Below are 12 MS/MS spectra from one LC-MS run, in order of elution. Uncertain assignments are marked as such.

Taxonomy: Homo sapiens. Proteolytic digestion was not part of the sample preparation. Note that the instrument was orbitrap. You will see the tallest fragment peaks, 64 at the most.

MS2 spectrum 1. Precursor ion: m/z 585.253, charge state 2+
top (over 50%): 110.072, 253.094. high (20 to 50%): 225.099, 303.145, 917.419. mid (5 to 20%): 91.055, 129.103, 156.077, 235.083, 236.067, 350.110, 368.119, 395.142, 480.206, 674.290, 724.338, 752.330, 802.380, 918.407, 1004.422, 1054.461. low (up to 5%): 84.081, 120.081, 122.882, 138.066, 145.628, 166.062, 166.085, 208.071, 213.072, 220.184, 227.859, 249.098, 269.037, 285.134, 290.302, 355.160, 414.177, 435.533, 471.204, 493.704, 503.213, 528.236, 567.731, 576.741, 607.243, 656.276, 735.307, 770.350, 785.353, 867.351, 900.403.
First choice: DHDKENQHF (99%)
Assigned peaks: imm(K-17) = 84.08; imm(H) = 110.07; imm(F) = 120.08; y(1) = 166.09; a(2) = 225.10; b(2)-18 = 235.08; b(2) = 253.09; y(2)-18 = 285.13; y(2) = 303.15; b(3)-18 = 350.11; b(3) = 368.12; y(3)-17 = 414.18; b(8)-18^2 = 493.70; precursor-17^2 = 576.74; b(5)-18 = 607.24; y(5)-18 = 656.28; y(5) = 674.29; y(6)-17 = 785.35; y(6) = 802.38; b(7) = 867.35; y(7) = 917.42; b(8) = 1004.42; y(8) = 1054.46

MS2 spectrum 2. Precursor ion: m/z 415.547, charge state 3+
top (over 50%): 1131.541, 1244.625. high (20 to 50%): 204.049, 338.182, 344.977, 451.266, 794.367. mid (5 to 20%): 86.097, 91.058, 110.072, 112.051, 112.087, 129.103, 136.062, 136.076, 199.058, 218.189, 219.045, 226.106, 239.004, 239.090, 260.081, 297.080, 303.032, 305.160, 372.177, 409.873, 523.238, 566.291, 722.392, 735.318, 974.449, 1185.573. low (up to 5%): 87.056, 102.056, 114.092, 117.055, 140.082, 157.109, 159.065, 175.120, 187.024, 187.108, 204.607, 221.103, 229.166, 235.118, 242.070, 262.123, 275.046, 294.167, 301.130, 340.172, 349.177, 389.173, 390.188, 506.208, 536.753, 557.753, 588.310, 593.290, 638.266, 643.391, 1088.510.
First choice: RHNDRDYRL (99%)
Assigned peaks: imm(L/I) = 86.10; imm(N) = 87.06; imm(H) = 110.07; imm(R-17) = 112.09; y(1)-18 = 114.09; imm(Y) = 136.08; b(3)^2 = 204.61; b(4)^2 = 262.12; b(2) = 294.17; b(5)^2 = 340.17; b(6)-17^2 = 389.17; precursor-17^3 = 409.87; y(3) = 451.27; b(4)-17 = 506.21; b(4) = 523.24; y(4) = 566.29; y(5) = 722.39; b(6) = 794.37; y(8) = 1088.51; precursor = 1244.63

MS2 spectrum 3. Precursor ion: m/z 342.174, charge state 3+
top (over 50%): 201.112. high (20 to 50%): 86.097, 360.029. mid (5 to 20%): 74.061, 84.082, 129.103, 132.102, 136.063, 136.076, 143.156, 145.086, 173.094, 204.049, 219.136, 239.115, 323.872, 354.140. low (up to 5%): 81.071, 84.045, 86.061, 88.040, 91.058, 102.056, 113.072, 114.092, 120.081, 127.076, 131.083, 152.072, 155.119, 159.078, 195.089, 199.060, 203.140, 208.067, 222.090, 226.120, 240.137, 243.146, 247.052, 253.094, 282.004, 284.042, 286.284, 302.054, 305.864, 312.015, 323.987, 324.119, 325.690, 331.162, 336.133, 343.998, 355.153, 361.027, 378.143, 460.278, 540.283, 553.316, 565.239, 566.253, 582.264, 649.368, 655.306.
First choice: THDPNKEAL (99%)
Assigned peaks: a(1) = 74.06; imm(E-18) = 84.05; imm(K-17) = 84.08; imm(L/I) = 86.10; imm(D) = 88.04; imm(E) = 102.06; y(1)-18 = 114.09; y(1) = 132.10; y(2) = 203.14; b(2) = 239.12; b(3)-18 = 336.13; b(3) = 354.14; y(4) = 460.28; int. PNKEA = 540.28; b(5) = 565.24

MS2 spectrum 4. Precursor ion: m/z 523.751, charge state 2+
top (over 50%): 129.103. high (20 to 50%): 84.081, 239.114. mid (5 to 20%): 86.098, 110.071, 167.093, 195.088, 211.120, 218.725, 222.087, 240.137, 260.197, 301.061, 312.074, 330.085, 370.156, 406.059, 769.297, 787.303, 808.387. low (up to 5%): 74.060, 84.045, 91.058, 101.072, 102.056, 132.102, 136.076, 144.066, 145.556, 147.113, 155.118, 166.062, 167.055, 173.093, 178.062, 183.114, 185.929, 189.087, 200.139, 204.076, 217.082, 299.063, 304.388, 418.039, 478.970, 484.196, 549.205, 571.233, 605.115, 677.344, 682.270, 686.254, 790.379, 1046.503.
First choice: THMNSSEKL (99%)
Assigned peaks: a(1) = 74.06; imm(E-18) = 84.05; imm(K-17) = 84.08; imm(L/I) = 86.10; imm(E) = 102.06; imm(H) = 110.07; y(1) = 132.10; a(2) = 211.12; b(2) = 239.11; y(2) = 260.20; b(3) = 370.16; b(4) = 484.20; b(5) = 571.23; y(6) = 677.34; b(7)-18 = 769.30; b(7) = 787.30; y(7)-18 = 790.38; y(7) = 808.39

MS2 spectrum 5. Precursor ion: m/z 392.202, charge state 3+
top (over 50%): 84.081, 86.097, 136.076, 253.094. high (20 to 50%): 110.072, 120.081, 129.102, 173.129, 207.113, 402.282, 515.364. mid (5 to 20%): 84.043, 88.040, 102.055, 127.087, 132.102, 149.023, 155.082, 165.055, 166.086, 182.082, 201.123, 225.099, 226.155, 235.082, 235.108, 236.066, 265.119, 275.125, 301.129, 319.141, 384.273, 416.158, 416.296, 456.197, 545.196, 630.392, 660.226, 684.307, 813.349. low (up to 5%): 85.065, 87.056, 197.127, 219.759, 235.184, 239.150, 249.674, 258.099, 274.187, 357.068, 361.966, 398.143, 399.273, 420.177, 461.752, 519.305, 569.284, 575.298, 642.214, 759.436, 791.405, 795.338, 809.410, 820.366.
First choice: DHYEDVRKI (99%)
Assigned peaks: imm(K-17) = 84.08; imm(L/I) = 86.10; a(1) = 88.04; imm(E) = 102.06; imm(H) = 110.07; y(1) = 132.10; imm(Y) = 136.08; a(2) = 225.10; b(2)-18 = 235.08; y(4)-17^2 = 249.67; b(2) = 253.09; int. HY = 301.13; int. VRK = 384.27; b(3)-18 = 398.14; y(3)-17 = 399.27; b(3) = 416.16; y(3) = 416.30; y(7)^2 = 461.75; y(4) = 515.36; b(4) = 545.20; y(5) = 630.39; b(5)-18 = 642.21; b(5) = 660.23; y(6) = 759.44

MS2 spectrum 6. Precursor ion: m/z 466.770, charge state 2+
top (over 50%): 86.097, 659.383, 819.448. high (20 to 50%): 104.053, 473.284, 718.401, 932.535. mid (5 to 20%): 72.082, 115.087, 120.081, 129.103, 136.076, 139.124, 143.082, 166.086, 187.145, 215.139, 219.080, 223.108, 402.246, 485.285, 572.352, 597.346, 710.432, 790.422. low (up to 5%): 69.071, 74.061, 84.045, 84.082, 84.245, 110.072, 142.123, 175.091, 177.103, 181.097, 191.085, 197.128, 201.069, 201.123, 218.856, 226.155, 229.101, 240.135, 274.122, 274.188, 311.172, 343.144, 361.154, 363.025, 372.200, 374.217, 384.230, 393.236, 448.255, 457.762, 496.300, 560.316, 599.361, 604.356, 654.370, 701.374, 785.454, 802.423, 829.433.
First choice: ITNRPKGF (99%)
Assigned peaks: imm(T) = 74.06; imm(K-17) = 84.08; imm(L/I) = 86.10; imm(F) = 120.08; y(1) = 166.09; a(2) = 187.15; b(2)-18 = 197.13; b(2) = 215.14; y(2) = 223.11; int. PK = 226.16; b(3)-18 = 311.17; int. TNR = 372.20; b(7)^2 = 384.23; y(4) = 448.26; precursor-18^2 = 457.76; b(4) = 485.29; int. NRPK = 496.30; y(5) = 604.36; y(6)-17 = 701.37; b(6) = 710.43; y(6) = 718.40; y(7)-17 = 802.42; y(7) = 819.45; precursor = 932.54

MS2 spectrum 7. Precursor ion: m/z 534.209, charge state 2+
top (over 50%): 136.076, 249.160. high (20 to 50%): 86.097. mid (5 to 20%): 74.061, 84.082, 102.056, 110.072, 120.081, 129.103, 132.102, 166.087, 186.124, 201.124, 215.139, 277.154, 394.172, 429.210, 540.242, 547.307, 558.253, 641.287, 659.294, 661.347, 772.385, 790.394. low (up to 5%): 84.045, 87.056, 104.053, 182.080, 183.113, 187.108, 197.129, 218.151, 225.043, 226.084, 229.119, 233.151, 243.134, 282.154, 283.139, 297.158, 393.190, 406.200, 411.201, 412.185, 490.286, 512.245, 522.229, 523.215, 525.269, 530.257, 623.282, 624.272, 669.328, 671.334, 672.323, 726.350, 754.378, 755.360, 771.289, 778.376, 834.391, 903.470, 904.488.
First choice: THDSNTDMF (80%); another sequence or form (20%)
Assigned peaks: a(1) = 74.06; imm(N) = 87.06; imm(M) = 104.05; imm(H) = 110.07; imm(F) = 120.08; y(1) = 166.09; b(7) = 771.29

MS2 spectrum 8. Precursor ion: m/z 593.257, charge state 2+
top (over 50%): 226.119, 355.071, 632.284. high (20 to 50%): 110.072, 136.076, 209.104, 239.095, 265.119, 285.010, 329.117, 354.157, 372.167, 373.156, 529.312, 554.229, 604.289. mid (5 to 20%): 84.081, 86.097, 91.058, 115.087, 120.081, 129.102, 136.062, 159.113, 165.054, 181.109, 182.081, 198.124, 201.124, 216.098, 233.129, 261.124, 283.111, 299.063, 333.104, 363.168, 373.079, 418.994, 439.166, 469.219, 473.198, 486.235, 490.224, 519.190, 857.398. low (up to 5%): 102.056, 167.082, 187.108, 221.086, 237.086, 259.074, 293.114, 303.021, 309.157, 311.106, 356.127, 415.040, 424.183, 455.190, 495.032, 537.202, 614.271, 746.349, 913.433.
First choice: HAYPYPQM(+15.99)Y (99%)
Assigned peaks: imm(H) = 110.07; imm(Y) = 136.08; a(2) = 181.11; y(1) = 182.08; int. PQ-28 = 198.12; b(2) = 209.10; int. PQ = 226.12; int. YP-28 = 233.13; int. YP = 261.12; y(2)-64 = 265.12; y(2)-18 = 311.11; y(2) = 329.12; b(3)-18 = 354.16; b(3) = 372.17; int. PQM(+15.99) = 373.16; y(3)-18 = 439.17; b(4) = 469.22; int. PYPQ = 486.24; y(4)-17 = 537.20; y(4) = 554.23; a(5) = 604.29; b(5)-18 = 614.27; b(5) = 632.28; b(7) = 857.40

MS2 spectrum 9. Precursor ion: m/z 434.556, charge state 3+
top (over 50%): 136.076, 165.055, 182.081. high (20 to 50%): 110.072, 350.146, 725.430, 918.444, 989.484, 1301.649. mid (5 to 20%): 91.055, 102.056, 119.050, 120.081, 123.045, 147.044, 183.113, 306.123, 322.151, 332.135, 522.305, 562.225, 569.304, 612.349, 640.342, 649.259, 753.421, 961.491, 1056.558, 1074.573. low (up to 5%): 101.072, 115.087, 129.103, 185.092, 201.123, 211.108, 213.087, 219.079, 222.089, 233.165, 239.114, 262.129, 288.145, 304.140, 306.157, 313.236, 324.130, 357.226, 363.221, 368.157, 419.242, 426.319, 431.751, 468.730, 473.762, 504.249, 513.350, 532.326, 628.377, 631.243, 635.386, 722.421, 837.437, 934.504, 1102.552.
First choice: ETHPDSLRAIY (99%)
Assigned peaks: a(1) = 102.06; imm(H) = 110.07; imm(Y) = 136.08; y(1) = 182.08; int. SL-18 = 183.11; int. SL = 201.12; b(2)-18 = 213.09; int. TH = 239.11; b(3)-18 = 350.15; int. SLR = 357.23; b(3) = 368.16; b(8)^2 = 468.73; b(9)^2 = 504.25; y(4) = 522.31; b(5)-18 = 562.23; int. PDSLR = 569.30; y(5) = 635.39; int. PDSLRA = 640.34; b(6)-18 = 649.26; y(6) = 722.42; y(7) = 837.44; b(8)-18 = 918.44; y(8) = 934.50; b(9)-18 = 989.48; b(10)-18 = 1102.55; precursor = 1301.65

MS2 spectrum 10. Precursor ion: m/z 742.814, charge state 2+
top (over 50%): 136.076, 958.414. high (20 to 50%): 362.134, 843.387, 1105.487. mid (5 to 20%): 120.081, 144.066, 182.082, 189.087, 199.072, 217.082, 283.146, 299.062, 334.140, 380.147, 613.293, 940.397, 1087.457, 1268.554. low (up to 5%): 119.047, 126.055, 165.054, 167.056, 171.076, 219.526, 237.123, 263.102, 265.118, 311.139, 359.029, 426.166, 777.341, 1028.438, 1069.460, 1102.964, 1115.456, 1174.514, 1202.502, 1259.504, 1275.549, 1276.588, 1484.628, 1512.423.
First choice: DTYFDTERSSTY (99%)
Assigned peaks: imm(F) = 120.08; imm(Y) = 136.08; y(1) = 182.08; a(2) = 189.09; b(2)-18 = 199.07; b(2) = 217.08; int. FD = 263.10; y(2)-18 = 265.12; int. YF-28 = 283.15; int. YF = 311.14; b(3)-18 = 362.13; b(3) = 380.15; int. YFD = 426.17; y(5) = 613.29; y(7) = 843.39; y(8)-18 = 940.40; y(8) = 958.41; b(8) = 1028.44; y(9)-18 = 1087.46; y(9) = 1105.49; b(9) = 1115.46; b(10) = 1202.50; y(10) = 1268.55; precursor = 1484.63

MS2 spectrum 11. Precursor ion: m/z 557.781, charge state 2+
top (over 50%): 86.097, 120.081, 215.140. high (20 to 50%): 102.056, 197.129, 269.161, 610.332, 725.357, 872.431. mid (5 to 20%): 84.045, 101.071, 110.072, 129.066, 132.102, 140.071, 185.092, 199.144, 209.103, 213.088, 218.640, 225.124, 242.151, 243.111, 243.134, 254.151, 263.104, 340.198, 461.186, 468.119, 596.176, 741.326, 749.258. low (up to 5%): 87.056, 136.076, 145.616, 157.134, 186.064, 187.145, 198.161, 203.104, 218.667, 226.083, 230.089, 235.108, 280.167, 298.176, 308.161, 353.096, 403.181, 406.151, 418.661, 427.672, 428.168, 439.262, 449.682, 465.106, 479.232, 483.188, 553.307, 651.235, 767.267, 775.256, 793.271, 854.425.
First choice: EIFDGNVAHI (99%)
Assigned peaks: imm(E-18) = 84.05; imm(L/I) = 86.10; imm(N) = 87.06; a(1) = 102.06; imm(H) = 110.07; imm(F) = 120.08; y(1) = 132.10; int. AH = 209.10; a(2) = 215.14; b(2)-18 = 225.12; int. FD-28 = 235.11; b(2) = 243.13; int. FD = 263.10; y(2) = 269.16; y(3) = 340.20; y(4) = 439.26; y(5) = 553.31; y(6) = 610.33; y(7) = 725.36; y(8)-18 = 854.43; y(8) = 872.43

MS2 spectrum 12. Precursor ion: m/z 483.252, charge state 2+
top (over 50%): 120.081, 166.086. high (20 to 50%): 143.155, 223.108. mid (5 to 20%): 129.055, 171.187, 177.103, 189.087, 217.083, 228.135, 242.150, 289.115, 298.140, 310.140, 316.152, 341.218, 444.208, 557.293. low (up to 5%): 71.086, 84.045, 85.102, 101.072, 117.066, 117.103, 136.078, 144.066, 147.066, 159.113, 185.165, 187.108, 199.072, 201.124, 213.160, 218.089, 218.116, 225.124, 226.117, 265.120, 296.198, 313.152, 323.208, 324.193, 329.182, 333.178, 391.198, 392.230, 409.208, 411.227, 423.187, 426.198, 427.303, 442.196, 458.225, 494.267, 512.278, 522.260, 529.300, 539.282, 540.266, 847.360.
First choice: DTVQLVSGF (99%)
Assigned peaks: imm(Q-17) = 84.05; imm(Q) = 101.07; imm(F) = 120.08; int. VS-28 = 159.11; y(1) = 166.09; int. LV-28 = 185.17; int. VS = 187.11; a(2) = 189.09; b(2)-18 = 199.07; int. TV = 201.12; int. LV = 213.16; b(2) = 217.08; y(2) = 223.11; int. VQ = 228.14; int. QL = 242.15; b(3)-18 = 298.14; y(3) = 310.14; b(3) = 316.15; int. TVQ = 329.18; int. VQL = 341.22; y(4)-18 = 391.20; y(4) = 409.21; b(4)-18 = 426.20; b(4) = 444.21; a(5) = 529.30; b(5)-18 = 539.28; b(5)-17 = 540.27; b(5) = 557.29